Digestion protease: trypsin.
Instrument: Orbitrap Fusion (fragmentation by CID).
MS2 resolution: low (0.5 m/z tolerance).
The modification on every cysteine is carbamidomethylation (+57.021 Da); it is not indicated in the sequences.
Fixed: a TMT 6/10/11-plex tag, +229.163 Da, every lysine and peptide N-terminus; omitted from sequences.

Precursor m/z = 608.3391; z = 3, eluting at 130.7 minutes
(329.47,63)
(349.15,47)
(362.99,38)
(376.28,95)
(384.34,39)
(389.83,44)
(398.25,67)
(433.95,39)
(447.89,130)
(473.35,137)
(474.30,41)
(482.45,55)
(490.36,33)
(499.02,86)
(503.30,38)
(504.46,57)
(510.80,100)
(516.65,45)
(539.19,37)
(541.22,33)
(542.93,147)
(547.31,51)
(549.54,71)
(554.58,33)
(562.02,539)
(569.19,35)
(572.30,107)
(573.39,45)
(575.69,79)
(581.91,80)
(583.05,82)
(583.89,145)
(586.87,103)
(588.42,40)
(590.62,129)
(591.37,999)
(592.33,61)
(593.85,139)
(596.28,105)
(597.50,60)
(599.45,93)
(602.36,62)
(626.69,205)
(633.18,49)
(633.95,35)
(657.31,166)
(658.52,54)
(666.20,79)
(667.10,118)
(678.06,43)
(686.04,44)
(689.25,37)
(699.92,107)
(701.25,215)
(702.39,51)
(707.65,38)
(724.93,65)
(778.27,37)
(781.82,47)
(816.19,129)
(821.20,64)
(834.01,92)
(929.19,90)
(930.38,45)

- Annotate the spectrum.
  572.30 y4, 701.25 y5 +E, 816.19 y6 +D, 929.19 y7 +I, 596.28 b3 +RIP, 447.89 b6²⁺ +QAV, 562.02 b8²⁺ +ID, 626.69 b9²⁺ +E, 699.92 b10²⁺ +F, 573.39 y4 M+1, 702.39 y5 M+1, 930.38 y7 M+1

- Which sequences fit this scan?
  RIPQAVIDEFYSR 0.99